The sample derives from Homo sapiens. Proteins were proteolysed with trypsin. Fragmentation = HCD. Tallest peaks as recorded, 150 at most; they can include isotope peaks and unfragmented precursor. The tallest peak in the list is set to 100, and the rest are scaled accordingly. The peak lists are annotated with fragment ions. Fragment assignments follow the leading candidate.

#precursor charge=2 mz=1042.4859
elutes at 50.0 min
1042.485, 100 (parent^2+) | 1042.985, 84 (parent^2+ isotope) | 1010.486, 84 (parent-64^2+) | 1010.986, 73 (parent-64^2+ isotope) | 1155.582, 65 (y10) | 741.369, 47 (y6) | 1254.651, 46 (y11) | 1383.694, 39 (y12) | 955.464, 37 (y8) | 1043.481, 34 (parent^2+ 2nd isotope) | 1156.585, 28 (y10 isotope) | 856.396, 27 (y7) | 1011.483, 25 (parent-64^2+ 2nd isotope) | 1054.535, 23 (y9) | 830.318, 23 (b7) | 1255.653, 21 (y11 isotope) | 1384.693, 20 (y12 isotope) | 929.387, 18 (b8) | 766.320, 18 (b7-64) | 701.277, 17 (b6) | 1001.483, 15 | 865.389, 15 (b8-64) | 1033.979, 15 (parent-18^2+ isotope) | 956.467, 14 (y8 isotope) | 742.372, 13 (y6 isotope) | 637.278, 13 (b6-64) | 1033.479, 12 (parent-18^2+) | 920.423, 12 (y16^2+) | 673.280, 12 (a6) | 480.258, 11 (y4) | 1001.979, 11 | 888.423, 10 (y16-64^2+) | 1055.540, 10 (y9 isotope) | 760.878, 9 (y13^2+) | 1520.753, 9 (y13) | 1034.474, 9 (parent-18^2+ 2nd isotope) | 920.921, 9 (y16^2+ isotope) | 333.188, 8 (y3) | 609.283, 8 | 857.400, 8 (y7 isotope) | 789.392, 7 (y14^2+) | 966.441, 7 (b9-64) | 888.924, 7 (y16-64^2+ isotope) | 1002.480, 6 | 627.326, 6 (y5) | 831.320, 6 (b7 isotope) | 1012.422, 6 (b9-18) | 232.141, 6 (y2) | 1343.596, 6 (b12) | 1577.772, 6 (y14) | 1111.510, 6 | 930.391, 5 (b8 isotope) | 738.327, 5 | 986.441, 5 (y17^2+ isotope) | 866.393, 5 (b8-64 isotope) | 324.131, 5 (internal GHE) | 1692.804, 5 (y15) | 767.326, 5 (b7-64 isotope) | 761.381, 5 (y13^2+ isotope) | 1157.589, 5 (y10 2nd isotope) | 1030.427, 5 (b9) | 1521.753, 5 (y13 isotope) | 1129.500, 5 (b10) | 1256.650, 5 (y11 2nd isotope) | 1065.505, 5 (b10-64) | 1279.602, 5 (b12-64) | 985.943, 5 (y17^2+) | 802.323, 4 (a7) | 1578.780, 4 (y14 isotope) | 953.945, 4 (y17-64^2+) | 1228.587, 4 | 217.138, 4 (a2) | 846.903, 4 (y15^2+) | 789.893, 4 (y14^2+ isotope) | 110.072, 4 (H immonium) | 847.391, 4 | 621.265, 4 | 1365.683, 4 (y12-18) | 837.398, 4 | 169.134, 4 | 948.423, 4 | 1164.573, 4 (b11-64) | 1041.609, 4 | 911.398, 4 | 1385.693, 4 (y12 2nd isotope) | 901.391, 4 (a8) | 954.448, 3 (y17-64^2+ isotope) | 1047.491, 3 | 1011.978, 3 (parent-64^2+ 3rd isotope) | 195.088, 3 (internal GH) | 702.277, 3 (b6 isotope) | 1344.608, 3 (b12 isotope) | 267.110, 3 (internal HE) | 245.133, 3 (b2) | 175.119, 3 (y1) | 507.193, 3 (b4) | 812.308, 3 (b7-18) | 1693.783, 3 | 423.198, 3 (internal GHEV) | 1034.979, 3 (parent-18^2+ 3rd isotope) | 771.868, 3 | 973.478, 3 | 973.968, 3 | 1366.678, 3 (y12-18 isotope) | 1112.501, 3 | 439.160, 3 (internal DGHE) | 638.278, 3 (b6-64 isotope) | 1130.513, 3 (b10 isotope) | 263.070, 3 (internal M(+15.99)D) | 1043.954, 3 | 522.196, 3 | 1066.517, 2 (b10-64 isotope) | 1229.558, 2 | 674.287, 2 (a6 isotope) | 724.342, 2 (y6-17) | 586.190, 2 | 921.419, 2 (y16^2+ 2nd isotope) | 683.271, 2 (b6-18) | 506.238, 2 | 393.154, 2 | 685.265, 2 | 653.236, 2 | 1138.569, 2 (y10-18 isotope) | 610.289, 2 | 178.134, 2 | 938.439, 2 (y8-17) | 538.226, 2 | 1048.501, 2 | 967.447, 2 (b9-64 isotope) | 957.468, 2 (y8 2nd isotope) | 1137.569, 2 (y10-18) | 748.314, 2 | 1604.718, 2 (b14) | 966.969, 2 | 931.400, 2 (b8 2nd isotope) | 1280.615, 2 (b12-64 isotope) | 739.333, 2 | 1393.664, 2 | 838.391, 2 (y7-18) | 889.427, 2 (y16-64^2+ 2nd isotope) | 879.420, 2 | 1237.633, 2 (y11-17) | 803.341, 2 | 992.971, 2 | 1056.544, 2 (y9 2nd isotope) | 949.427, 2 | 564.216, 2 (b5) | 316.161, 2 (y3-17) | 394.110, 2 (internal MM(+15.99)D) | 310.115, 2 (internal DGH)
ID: LMM(+15.99)DGHEVTVVDNFFTGR
How sure: 0.99
Mods: oxidation on M3 | Chemical formula: C90H138N24O29S2 | Theoretical neutral mass: 2082.9503 Da | Error: +3.3 ppm | Intensity explained: 90% | Cleavages seen: 17 of 17 | Taxon: Homo sapiens